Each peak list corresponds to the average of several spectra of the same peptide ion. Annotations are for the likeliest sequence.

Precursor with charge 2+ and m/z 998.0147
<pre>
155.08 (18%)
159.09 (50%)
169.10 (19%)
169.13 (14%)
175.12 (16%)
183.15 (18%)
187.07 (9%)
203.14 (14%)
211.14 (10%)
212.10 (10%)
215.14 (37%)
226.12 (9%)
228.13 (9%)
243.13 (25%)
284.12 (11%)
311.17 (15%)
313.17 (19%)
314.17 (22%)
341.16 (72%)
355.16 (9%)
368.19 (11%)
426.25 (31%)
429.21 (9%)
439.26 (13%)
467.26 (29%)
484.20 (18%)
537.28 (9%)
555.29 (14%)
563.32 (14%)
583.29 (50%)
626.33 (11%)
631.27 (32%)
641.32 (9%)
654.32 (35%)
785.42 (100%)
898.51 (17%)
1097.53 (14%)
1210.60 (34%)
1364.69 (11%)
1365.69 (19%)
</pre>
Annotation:
785.42: y7+
341.16: internal PGW
583.29: internal PGWIE
159.09: imm W
654.32: internal PGWIEA
1210.60: b12+
631.27: b6+
467.26: internal PVNGV
314.17: y3-H2O+
484.20: b5+
898.51: y8+
311.17: internal PVN
1097.53: b11+
203.14: y2+
284.12: b3+
1364.69: b14+
368.19: internal PVNG
355.16: b4+
641.32: internal PAEFPV
187.07: b2+
429.21: internal WIE
Peptide: GEPAEFPVNGVIPGWIEAL, 99%
Mods: none; Calculated monoisotopic mass: 1994.0149 Da; Cleavages seen: 9 of 18; Protein match: FKBP-type 22 kDa peptidyl-prolyl cis-trans isomerase (fklB, P0A9L3); Residues: 144-162; Taxon: Escherichia coli; Residues the ladder does not order: G1-E2, P7-V11, P13-G14, W15-E17, A18-L19

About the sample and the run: The material is from Escherichia coli. Fragmentation used: HCD.